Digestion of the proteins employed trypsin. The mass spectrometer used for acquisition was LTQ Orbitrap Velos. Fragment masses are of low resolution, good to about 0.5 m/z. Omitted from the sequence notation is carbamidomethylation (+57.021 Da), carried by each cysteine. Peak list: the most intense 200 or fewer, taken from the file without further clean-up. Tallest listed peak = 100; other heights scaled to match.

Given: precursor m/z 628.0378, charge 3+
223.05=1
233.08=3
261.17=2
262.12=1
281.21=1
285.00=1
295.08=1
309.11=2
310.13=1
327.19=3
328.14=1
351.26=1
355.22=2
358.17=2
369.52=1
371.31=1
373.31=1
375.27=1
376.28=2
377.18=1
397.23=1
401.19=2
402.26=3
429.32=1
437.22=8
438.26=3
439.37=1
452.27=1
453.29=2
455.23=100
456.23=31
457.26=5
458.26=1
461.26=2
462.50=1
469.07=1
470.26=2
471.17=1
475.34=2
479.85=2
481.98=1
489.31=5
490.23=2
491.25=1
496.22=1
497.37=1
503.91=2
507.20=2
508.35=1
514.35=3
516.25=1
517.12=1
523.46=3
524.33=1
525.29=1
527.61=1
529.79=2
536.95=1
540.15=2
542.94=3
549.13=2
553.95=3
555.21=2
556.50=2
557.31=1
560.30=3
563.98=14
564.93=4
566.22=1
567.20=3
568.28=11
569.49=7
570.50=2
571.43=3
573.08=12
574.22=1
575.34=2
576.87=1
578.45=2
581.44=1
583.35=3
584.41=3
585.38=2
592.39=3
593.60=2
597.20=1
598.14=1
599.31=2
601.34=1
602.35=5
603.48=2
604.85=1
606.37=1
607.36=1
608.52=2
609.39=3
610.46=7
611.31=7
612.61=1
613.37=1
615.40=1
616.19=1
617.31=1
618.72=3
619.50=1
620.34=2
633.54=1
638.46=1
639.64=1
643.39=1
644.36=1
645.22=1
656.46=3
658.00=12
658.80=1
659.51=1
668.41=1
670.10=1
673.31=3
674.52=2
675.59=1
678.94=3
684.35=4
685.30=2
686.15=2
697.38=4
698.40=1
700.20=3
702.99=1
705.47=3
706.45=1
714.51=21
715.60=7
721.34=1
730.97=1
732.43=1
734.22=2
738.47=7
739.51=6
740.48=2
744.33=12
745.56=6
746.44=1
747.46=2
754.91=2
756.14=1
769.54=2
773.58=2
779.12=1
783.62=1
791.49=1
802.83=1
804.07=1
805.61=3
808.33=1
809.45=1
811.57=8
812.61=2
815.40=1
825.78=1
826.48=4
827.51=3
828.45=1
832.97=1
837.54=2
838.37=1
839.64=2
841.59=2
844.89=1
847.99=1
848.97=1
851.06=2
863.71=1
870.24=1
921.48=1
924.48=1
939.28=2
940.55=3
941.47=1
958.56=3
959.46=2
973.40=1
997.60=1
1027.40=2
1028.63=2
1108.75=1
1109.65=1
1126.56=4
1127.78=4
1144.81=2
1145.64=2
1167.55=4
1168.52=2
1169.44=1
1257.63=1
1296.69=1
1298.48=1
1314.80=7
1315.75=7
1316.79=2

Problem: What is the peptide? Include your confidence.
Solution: LFDIIAATLSVLGIPPNK (very high, 99%)

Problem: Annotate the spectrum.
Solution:
437.22 → y4-H2O
455.23 → y4
456.23 → y4 isotope
489.31 → b4
490.23 → b4 isotope
563.98 → b11-H2O++
568.28 → y5
573.08 → b11++
602.35 → b5
603.48 → b5 isotope
658.00 → b13++
673.31 → b6
697.38 → y14++
714.51 → b14++
738.47 → y7
744.33 → b7
837.54 → y8
838.37 → y8 isotope
940.55 → b9-H2O
941.47 → b9-H2O isotope
958.56 → b9
1314.80 → b13
1315.75 → b13 isotope

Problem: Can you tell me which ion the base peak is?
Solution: m/z 455.23 = y4; the last 4 residues (PPNK), charge 1+.

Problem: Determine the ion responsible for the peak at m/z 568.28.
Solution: At m/z 568.28 the ion is y5, which denotes the last 5 residues (IPPNK), charge 1+.

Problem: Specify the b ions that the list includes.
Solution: b4, b5, b6, b7, b9, b11, b13 and b14.